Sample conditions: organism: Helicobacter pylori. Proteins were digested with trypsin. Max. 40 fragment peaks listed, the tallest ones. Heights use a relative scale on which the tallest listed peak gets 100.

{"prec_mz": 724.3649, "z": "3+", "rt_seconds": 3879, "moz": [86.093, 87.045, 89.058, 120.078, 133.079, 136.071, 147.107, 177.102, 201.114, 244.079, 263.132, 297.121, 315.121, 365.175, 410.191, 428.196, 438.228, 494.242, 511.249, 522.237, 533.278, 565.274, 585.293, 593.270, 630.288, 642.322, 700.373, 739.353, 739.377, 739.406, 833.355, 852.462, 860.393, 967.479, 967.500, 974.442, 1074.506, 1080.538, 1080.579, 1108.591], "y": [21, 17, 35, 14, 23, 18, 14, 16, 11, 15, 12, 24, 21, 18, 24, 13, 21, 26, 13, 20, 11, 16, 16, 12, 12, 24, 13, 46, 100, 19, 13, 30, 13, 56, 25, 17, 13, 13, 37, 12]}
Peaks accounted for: 438.228 y4; 585.293 y5 +F; 642.322 y6 +G; 739.377 y7 +P; 852.462 y8 +L; 967.479 y9 +D; 1080.579 y10 +I; 630.288 b6; 297.121 b3-H2O; 860.393 b8-H2O; 974.442 b9-H2O; 1074.506 b10-NH3; 593.270 internal-PGFGYA; 120.078 F immonium
Suggested sequence: ENALMATFNVIDLPGFGYAK 85%; else anything else 15%
Elemental formula: C100H151N23O29S | Monoisotopic mass: 2170.0769 Da | Precursor error: -1.8 ppm | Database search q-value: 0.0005 | Source protein: Probable GTP-binding protein EngB (engB, A0A7K1NZ81) | Protein positions: 73-92 | Precursor neutral mass: 2170.073 Da | Order not fixed by the main ion series: E1-A6, T7-V10, G17-K20